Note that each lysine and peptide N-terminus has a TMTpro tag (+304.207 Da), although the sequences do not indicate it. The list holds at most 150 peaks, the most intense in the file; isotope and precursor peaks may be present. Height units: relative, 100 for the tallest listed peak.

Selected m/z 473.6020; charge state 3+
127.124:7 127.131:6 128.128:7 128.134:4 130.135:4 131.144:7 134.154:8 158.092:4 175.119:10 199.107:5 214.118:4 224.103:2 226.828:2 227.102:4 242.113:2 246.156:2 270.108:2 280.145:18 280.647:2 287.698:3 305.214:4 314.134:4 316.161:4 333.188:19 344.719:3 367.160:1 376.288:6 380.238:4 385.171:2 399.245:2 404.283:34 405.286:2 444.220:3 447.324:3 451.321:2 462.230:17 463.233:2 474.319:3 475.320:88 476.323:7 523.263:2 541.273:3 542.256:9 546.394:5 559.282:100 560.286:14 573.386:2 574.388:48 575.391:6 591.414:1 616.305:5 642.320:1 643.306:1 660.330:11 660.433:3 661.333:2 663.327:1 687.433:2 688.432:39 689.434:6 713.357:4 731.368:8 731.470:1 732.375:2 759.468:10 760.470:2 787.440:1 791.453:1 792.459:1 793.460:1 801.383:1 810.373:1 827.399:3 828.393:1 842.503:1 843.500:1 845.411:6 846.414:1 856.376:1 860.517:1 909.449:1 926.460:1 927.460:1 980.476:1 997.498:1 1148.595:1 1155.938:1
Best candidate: VAVNATPESAR
Confidence: confident, 99%
Theoretical neutral mass: 1417.7850 Da; Precursor mass error: -0.6 ppm; Matched intensity: 92%; Backbone bonds with an ion: 10 of 10
Fragment matches:
y1	175.12
y2	246.16
y3	333.19
y4	462.23
y5	559.28
y5++	280.15
y6	660.33
y7	731.37
y8	845.41
b1	404.28
b2	475.32
b3	574.39
b4	688.43
b5	759.47
b6	860.52
y1-NH3	158.09
y3-NH3	316.16
y4-H2O	444.22
y5-H2O	541.27
y5-NH3	542.26
y6-H2O	642.32
y6-NH3	643.31
y7-H2O	713.36
y8-H2O	827.40
y9-H2O	926.46
y10-H2O	997.50
b6-H2O	842.50
a1	376.29
a2	447.32
a3	546.39
a4	660.43
a5	731.47
internal TP	199.11
internal VN	214.12
internal PE	227.10
internal PES	314.13
internal PESA	385.17
tag ion	305.21
reporter	127.12
reporter	127.13
reporter	128.13
reporter	128.13
reporter	130.14
reporter	131.14
reporter	134.15
y5++ 13C	280.65
b1 13C	405.29
y4 13C	463.23
b2 13C	476.32
y5 13C	560.29
b3 13C	575.39
y6 13C	661.33
b4 13C	689.43
y7 13C	732.38
b5 13C	760.47
y8 13C	846.41
y9-H2O 13C	927.46

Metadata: The proteins were cleaved with trypsin. MS/MS acquired on Orbitrap Fusion Lumos.